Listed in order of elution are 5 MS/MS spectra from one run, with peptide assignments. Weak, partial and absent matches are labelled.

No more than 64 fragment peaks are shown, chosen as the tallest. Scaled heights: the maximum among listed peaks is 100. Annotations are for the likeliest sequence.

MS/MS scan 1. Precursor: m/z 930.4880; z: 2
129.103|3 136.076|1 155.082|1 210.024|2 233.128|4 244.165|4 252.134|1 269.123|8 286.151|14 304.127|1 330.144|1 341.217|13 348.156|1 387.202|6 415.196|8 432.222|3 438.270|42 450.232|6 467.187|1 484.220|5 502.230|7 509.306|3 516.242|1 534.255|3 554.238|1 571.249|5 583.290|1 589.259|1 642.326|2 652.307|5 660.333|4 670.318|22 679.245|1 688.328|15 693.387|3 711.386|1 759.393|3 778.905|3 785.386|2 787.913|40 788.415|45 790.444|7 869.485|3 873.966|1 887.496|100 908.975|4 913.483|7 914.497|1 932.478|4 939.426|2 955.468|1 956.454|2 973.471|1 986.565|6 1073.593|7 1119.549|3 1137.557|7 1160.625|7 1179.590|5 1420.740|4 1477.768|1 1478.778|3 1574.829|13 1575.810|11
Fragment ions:
y9: 887.496
y16^2+ M+1: 788.415
y4: 438.270
y16^2+: 787.913
b2: 286.151
y3: 341.217
y16: 1574.829
int(PGPY): 415.196
b2-NH3: 269.123
y8: 790.444
int(PGPYS): 502.230
y12: 1160.625
y11: 1073.593
y10: 986.565
int(PPPSA): 450.232
y2: 244.165
y14: 1420.740
y7: 693.387
y9-H2O: 869.485
y1-H2O: 129.103
y5: 509.306
y16-H2O^2+: 778.905
int(PYSSV): 534.255
b9-NH3: 956.454
b9-H2O: 955.468
y15: 1477.768
int(PGPYSS): 589.259
int(PYS): 348.156
b9: 973.471
int(PG): 155.082
int(PYS-H2O): 330.144
imm. Y: 136.076
int(PGP): 252.134
Possible identities:
1) (+43.01)-NKPGPYSSVPPPSAPPPK | high, 98%
Matched intensity: 73% | Cleavages seen: 13 of 17 | Measured neutral mass: 1858.961 Da

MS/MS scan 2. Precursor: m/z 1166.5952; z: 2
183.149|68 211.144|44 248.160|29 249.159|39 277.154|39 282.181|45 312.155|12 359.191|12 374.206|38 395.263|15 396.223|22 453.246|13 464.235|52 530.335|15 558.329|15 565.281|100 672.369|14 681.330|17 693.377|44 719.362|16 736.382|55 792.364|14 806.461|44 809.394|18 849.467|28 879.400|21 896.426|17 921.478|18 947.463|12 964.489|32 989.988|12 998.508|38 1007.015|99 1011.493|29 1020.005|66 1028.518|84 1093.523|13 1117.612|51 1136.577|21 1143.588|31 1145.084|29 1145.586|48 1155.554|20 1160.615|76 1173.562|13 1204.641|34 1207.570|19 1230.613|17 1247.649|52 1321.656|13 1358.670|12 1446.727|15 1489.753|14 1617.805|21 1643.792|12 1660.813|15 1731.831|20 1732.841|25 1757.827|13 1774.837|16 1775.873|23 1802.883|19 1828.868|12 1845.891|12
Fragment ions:
y5: 565.281
y19^2+: 1028.518
y10: 1160.615
int(PI-CO): 183.149
y19-NH3^2+: 1020.005
y6: 736.382
y4: 464.235
y11: 1247.649
int(PIA): 282.181
int(PI): 211.144
a2: 249.159
b2: 277.154
b3: 374.206
y8: 964.489
y10-NH3: 1143.588
y2: 248.160
y7: 849.467
int(PIAN): 396.223
y11-NH3: 1230.613
y6-NH3: 719.362
a5: 530.335
b5: 558.329
y15: 1660.813
y13: 1489.753
b6: 672.369
int(PIANG): 453.246
y16-NH3: 1757.827
y8-NH3: 947.463
y12-NH3: 1358.670
y17: 1845.891
int(PVD): 312.155
y17-NH3: 1828.868
y15-NH3: 1643.792
y3-H2O: 359.191
Possible identities:
1) LYPIANGNNQSPVDIK(+43.01)TSETK | high, 99%
Matched intensity: 59% | Cleavages seen: 14 of 20 | Measured neutral mass: 2331.176 Da

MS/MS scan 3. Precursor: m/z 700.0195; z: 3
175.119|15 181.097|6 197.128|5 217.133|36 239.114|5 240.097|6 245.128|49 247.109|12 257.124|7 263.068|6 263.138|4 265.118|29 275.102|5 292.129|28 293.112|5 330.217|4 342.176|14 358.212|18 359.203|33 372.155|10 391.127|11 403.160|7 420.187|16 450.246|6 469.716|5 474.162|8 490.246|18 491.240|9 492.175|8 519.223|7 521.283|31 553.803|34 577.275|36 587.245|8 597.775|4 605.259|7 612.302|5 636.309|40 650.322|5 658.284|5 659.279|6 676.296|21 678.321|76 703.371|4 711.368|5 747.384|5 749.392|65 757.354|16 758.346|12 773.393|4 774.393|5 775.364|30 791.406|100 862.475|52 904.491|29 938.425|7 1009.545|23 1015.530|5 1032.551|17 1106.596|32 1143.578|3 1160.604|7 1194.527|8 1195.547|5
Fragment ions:
y7: 791.406
y6: 678.321
y5: 577.275
y3: 359.203
b7: 775.364
y8: 904.491
int(YQ): 292.129
b6: 676.296
y4: 490.246
y9: 1032.551
int(YQQ): 420.187
b7-H2O: 757.354
y1: 175.119
y3-NH3: 342.176
b3: 391.127
b4: 492.175
b4-H2O: 474.162
b5-H2O: 587.245
int(QQ): 257.124
int(SMPS): 403.160
y10: 1160.604
b8: 938.425
b5: 605.259
b2: 263.068
y9-NH3: 1015.530
b6-H2O: 658.284
b7-CH4SO: 711.368
y13^2+: 747.384
b6-CH4SO: 612.302
int(VY): 263.138
y7-H2O: 773.393
y10-NH3: 1143.578
Possible identities:
1) M(+15.99)DQTLAVYQQILTSMPSR | high, 99%
Matched intensity: 51% | Cleavages seen: 15 of 17 | Measured neutral mass: 2097.037 Da

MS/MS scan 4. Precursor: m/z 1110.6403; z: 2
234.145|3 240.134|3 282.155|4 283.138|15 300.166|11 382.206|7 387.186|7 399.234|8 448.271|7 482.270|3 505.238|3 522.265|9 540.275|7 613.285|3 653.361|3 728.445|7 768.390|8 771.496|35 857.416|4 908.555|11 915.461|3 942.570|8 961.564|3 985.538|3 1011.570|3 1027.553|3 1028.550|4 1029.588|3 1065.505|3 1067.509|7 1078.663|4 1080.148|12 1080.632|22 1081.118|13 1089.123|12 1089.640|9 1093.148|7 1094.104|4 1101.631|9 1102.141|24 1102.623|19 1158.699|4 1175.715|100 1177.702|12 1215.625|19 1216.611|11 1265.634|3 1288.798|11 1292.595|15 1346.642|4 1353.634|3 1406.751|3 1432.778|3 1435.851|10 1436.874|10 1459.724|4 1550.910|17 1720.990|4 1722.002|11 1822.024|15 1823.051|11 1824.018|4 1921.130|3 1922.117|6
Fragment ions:
y11: 1175.715
y7: 771.496
parent-NH3^2+: 1102.141
y14: 1550.910
y17: 1822.024
b2-NH3: 283.138
y8: 908.555
b2: 300.166
y12: 1288.798
y13: 1435.851
parent-H2O^2+: 1101.631
b3: 399.234
b7-NH3: 768.390
int(TGLD): 387.186
b3-NH3: 382.206
b5-NH3: 540.275
y4: 448.271
b9-NH3: 1028.550
y10: 1078.663
y16: 1720.990
y11-NH3: 1158.699
b2-H2O: 282.155
y18: 1921.130
b9-H2O: 1027.553
b13-NH3: 1432.778
b4-H2O: 482.270
b6-NH3: 653.361
b8-NH3: 915.461
y2: 234.145
Possible identities:
1) (+43.01)-QKVTGLDFIPGLHPILTLSK | high, 99%
Matched intensity: 56% | Cleavages seen: 12 of 19 | Measured neutral mass: 2219.266 Da

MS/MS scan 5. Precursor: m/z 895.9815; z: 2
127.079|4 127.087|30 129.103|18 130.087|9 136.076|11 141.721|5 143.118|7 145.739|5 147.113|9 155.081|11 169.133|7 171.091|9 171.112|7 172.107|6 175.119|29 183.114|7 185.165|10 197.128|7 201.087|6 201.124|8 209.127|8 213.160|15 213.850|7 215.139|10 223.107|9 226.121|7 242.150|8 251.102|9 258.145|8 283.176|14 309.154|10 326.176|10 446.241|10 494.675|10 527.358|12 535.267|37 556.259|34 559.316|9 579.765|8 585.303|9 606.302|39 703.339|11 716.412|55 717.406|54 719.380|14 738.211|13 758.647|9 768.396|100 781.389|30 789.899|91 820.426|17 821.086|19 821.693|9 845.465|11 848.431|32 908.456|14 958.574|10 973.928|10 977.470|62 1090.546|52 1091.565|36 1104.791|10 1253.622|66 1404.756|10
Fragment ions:
y13^2+: 768.396
y10: 1253.622
y8: 977.470
y9: 1090.546
y5: 606.302
y4: 535.267
y7: 848.431
y1: 175.119
int(PGK): 283.176
y6: 719.380
imm. Y: 136.076
int(PGKY): 446.241
Possible identities:
1) (+43.01)-VLPGKYLEEIATQMR | medium, 80%
2) VLPGK(+43.01)YLEEIATQMR | very low, 20%
Measured neutral mass: 1789.948 Da

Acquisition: The sample is from Homo sapiens. Experimental condition: strain: LoVo. Proteins were subjected to digestion with trypsin. Spectra were acquired by HCD fragmentation.